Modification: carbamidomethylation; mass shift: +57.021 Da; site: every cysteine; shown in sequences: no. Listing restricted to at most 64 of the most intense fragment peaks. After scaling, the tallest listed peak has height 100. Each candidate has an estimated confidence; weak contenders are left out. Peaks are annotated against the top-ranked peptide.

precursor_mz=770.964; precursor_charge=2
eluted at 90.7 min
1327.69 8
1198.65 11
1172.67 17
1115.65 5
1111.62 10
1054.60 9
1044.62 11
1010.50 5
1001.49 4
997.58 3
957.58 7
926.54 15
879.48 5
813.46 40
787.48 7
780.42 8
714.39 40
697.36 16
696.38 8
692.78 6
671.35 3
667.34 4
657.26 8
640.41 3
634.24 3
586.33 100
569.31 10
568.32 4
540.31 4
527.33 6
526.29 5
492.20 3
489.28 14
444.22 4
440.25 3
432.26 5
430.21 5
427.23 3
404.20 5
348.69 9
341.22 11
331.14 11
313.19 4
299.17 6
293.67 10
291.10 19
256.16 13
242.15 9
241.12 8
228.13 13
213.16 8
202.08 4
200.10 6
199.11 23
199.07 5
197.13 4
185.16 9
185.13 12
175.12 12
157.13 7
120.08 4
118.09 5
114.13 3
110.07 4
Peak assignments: 1172.67 -> y12, 256.16 -> b3, 185.13 -> b2, 1044.62 -> y10, 957.58 -> y9, 787.48 -> y7, 157.13 -> a2, 527.33 -> y5, 118.09 -> y1, 1115.65 -> y11, 120.08 -> imm F, 640.41 -> y6
Call: ALALGASGIFIGRPVV - highly likely
Modified residues: none; Share of listed intensity explained: 15%; Bonds covered: 10 of 15; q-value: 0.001; Order not fixed by the main ion series: A1-L2, G8-I9, G12-V15

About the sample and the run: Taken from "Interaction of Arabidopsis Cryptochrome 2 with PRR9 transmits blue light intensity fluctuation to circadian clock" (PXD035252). The sample is from Arabidopsis thaliana. The study asks how blue light intensity reaches the Arabidopsis circadian clock, showing that CRY2 binds the clock protein PRR9 and limits its phosphorylation. Immunoprecipitation-mass spectrometry of PRR9-GFP from blue-light-exposed transgenic seedlings, in biological replicates, was used to map in vivo PRR9 phosphorylation sites. Sample conditions: genotype: PRR9:PRR9-GFP transgenic; material: seedlings; treatment: blue light 40 µmol m-2 s-1; time: 5 h blue light from ZT0 (ZT5); medium: MS medium with 3% sucrose; extract: GFP-Trap immunoprecipitation of PRR9-GFP, on-bead trypsin digest. The digest was prepared with trypsin. Precursors were fragmented using HCD; instrument: Orbitrap Fusion Lumos.